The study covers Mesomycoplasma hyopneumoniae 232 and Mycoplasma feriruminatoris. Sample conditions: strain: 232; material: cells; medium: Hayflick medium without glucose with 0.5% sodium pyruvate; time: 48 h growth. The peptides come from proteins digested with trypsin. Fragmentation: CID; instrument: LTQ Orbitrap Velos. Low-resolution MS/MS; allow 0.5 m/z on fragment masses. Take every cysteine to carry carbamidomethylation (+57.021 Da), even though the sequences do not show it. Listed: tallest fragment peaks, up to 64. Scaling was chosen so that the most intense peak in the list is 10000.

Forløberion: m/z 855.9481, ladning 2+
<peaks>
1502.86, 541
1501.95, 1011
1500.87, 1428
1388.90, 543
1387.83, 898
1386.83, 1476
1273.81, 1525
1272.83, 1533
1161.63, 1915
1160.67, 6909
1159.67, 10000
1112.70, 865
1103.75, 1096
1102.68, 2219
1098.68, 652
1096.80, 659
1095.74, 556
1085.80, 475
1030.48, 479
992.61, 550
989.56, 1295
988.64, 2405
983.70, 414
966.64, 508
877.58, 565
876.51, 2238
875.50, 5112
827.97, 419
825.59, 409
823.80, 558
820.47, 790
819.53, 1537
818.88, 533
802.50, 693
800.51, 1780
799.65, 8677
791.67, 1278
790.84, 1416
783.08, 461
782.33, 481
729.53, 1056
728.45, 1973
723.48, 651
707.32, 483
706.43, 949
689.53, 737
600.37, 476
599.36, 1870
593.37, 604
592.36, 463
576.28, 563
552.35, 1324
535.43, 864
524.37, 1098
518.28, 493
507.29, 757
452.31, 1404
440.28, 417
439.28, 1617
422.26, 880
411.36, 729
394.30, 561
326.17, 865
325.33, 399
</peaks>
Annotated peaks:
325.33 b3+
411.36 a4+
422.26 b4-NH3+
439.28 b4+
440.28 b4+ isotope
452.31 y4+
524.37 a5+
535.43 b5-NH3+
552.35 b5+
592.36 b6-NH3+
599.36 y5+
600.37 y5+ isotope
706.43 b7-NH3+
707.32 b7-NH3+ isotope
723.48 b7+
728.45 y6+
729.53 y6+ isotope
799.65 y14++
819.53 b8-NH3+
820.47 b8-NH3+ isotope
875.50 y7+
876.51 y7+ isotope
966.64 b9-NH3+
983.70 b9+
988.64 y8+
989.56 y8+ isotope
1095.74 b10-NH3+
1102.68 y9+
1103.75 y9+ isotope
1112.70 b10+
1159.67 y10+
1160.67 y10+ isotope
1272.83 y11+
1273.81 y11+ isotope
1386.83 y12+
1387.83 y12+ isotope
1500.87 y13+
1501.95 y13+ isotope
ID: LPNNLGNIFEFSFAK, probability 0.99
Mods: none
Error: +2.3 ppm
Cleavages seen: 11 of 14
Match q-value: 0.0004
Protein match: Protein p97 cilium adhesin (P97, Q601L9)
Position in protein: 252-266
Organism: Mesomycoplasma hyopneumoniae
Neutral mass: 1709.882 Da